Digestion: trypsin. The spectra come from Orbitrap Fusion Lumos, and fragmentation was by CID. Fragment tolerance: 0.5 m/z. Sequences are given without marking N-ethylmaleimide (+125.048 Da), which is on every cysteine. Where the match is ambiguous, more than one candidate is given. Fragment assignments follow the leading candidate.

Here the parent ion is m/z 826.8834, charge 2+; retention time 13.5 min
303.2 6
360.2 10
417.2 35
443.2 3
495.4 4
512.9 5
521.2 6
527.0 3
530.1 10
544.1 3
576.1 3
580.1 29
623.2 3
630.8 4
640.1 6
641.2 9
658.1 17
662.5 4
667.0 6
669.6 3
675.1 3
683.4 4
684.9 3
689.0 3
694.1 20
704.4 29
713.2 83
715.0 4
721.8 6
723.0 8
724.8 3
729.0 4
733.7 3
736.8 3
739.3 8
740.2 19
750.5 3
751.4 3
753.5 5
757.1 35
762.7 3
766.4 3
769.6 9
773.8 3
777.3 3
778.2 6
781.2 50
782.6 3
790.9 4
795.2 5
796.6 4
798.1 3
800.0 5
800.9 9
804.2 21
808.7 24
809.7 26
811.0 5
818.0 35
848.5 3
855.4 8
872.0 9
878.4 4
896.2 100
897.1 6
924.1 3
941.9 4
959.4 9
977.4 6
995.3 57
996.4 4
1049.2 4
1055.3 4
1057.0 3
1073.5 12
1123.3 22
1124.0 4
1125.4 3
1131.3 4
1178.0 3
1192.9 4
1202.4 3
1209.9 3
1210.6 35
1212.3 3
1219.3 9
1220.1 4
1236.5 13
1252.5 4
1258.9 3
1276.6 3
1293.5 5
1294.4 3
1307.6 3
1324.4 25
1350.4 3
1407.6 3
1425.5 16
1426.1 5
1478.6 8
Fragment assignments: 303.2 [y2]; 360.2 [y3]; 417.2 [y4]; 580.1 [y5]; 694.1 [y6]; 781.2 [y7]; 896.2 [y8]; 995.3 [y9]; 1123.3 [y10]; 1210.6 [y11]; 1324.4 [y12]; 1425.5 [y13]; 713.2 [y13++]; 769.6 [y14++]; 443.2 [b4]; 530.1 [b5]; 658.1 [b6]; 757.1 [b7]; 872.0 [b8]; 959.4 [b9]; 1073.5 [b10]; 1236.5 [b11]; 1293.5 [b12]; 1350.4 [b13]; 1478.6 [b14]; 704.4 [y13-H2O++]; 512.9 [b5-NH3]; 640.1 [b6-H2O]; 641.2 [b6-NH3]; 739.3 [b7-H2O]; 740.2 [b7-NH3]; 1055.3 [b10-H2O]; 1219.3 [b11-NH3]; 818.0 [parent-H2O++]; 897.1 [y8 M+1]; 996.4 [y9 M+1]; 1294.4 [b12 M+1]
Candidates, best first: {"NITNSQVDSNYGGQR": 0.99}
Modified residues: none | Monoisotopic mass: 1651.7550 Da | Error: -1.7 ppm | Backbone bonds with an ion: 14 of 14 | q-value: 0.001 | Termini: one end was not made by the enzyme | Stretches of unproven order: none